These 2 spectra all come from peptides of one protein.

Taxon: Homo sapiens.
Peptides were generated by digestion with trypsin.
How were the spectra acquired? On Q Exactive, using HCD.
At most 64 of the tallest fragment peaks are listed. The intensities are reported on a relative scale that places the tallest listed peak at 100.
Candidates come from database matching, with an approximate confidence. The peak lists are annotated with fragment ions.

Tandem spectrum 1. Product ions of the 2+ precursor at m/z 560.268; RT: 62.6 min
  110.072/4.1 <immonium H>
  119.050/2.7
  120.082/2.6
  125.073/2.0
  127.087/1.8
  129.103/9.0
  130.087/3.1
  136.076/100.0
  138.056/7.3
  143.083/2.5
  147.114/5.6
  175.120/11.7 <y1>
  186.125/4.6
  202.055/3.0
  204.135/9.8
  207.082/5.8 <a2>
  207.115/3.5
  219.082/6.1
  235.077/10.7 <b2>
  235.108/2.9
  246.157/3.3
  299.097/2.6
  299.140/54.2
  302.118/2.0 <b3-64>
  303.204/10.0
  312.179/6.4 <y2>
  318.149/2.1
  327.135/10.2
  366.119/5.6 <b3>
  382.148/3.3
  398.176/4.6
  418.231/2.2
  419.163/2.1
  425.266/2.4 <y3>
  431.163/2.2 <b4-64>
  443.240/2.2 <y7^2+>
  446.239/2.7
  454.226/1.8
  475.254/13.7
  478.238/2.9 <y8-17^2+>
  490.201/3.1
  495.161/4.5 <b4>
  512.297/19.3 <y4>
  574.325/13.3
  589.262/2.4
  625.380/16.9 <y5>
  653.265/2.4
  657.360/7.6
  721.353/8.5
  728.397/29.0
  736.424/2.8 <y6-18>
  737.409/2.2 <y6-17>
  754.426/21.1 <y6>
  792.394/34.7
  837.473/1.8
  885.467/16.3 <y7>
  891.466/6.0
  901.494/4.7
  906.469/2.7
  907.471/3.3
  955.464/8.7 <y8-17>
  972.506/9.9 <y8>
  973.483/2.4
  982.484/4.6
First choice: M(ox)SMEISIHR
Assignment confidence: 99%

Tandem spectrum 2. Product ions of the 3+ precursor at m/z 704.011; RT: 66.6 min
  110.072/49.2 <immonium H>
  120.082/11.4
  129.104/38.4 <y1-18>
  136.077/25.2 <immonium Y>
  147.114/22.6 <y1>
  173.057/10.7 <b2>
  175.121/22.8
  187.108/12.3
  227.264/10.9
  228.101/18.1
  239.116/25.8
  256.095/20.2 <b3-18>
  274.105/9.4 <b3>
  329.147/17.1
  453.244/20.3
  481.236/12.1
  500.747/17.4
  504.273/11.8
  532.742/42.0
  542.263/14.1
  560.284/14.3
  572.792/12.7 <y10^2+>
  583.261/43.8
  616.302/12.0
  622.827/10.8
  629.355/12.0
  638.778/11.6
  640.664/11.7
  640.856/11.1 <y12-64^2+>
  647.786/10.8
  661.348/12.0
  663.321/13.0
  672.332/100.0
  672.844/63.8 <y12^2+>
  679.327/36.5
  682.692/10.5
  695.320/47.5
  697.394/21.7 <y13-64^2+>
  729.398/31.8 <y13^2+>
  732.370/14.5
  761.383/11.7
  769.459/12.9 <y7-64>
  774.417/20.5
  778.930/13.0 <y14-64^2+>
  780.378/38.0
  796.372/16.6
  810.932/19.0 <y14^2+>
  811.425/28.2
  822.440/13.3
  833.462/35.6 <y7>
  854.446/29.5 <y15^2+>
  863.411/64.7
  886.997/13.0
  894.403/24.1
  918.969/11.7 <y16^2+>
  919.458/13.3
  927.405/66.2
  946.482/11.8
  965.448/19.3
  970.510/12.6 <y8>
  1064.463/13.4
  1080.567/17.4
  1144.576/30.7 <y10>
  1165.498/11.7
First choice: DGTESYLTVSSHPNSLM(ox)KK
Assignment confidence: 99%

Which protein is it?
Serine/threonine-protein kinase PLK1 (PLK1, P53350).

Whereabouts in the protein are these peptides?
MSMEISIHR (98-106), DGTESYLTVSSHPNSLMKK (457-475).

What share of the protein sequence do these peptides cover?
5% (28 of 603 residues).